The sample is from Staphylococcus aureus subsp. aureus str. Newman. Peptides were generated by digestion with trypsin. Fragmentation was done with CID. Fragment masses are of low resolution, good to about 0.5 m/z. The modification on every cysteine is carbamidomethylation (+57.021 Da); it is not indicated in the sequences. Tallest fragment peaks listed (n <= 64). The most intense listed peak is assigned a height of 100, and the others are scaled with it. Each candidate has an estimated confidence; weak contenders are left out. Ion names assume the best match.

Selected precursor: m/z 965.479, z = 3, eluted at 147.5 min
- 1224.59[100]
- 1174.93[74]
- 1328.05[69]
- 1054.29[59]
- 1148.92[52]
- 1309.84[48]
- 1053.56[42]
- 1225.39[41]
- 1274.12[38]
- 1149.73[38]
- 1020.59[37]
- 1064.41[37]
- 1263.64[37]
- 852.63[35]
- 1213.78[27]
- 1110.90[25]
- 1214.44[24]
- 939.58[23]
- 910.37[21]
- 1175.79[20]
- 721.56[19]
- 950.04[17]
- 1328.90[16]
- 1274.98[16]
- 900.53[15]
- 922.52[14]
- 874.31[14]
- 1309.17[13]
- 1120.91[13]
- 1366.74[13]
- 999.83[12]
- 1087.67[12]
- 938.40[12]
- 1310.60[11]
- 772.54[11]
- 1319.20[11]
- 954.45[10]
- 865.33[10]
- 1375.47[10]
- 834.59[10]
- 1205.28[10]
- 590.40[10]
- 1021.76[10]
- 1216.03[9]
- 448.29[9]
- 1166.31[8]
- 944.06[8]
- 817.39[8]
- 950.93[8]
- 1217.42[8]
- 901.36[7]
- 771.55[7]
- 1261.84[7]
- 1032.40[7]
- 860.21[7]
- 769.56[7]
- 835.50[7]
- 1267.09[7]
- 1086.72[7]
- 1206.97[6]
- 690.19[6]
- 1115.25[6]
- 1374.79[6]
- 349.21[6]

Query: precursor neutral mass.
2893.415 Da, obtained as 3 × (m/z − 1.00728).

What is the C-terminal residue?
Lysine, symbol K.

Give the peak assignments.
590.40 is y_5, 721.56 is y_6 +M, 834.59 is y_7 +L, 1020.59 is y_9 +GE, 1148.92 is y_10 +Q, 1261.84 is y_11 +I, 852.63 is y_15²⁺, 910.37 is y_16²⁺ +D, 1053.56 is y_18²⁺ +WT, 1174.93 is y_20²⁺ +EI, 1224.59 is y_21²⁺ +V, 1274.12 is y_22²⁺ +V, 349.21 is b_3 +YNA, 448.29 is b_4 +V, 874.31 is b_15²⁺, 938.40 is b_16²⁺ +Q, 1087.67 is b_19²⁺ +GEL, 1217.42 is b_21²⁺ +MQ, 1374.79 is b_24²⁺ +SLD, 771.55 is b_7-H2O, 772.54 is b_7-NH3, 865.33 is b_15-H2O²⁺, 817.39 is y_14²⁺ or b_14²⁺, 835.50 is y_7 iso1, 1021.76 is y_9 iso1, 1149.73 is y_10 iso1

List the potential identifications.
* YNAVVEIWTDAKDQIQGELMQSLDK (99%)

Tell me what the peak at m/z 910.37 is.
That's y_16²⁺ at m/z 910.37, in other words the last 16 residues (DAKDQIQGELMQSLDK), charge 2+.

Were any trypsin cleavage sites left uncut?
Missed sites: 1, after K12.